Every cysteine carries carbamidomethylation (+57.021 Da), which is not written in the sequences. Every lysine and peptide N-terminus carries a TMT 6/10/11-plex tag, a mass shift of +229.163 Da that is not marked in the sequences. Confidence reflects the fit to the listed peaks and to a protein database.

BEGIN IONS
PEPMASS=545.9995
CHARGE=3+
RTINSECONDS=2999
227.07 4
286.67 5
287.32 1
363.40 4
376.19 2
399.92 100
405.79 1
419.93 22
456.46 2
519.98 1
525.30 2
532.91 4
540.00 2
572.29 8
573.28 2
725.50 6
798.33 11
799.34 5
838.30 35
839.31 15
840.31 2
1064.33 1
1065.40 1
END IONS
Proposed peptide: NQGPVIPEPVK (0.90)
Chemical formula: C69[13C]8H128N16[15N]2O20 | Monoisotopic mass: 1634.9761 Da | Precursor mass error: +0.3 ppm | Backbone bonds with an ion: 4 of 10 | From protein: Microtubule-associated protein 6 (Map6, Q7TSJ2) | Location: 797-807 | Taxon: Mus musculus | Neutral mass: 1634.977 Da
Marked peaks: y3++ 286.67; b5++ 363.40; y1+ 376.19; y5++ 399.92; b6++ 419.93; y6++ 456.46; b8++ 532.91; precursor-H2O+++ 540.00; y3+ 572.29; y3+ M+1 573.28; b5+ 725.50; y5+ 798.33; y5+ M+1 799.34; b6+ 838.30; b6+ M+1 839.31; b8+ 1064.33; b8+ M+1 1065.40

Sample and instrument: The material is from Mus musculus. Protease: trypsin. Fragmentation type: CID. The fragment scans are low resolution (about ±0.5 m/z).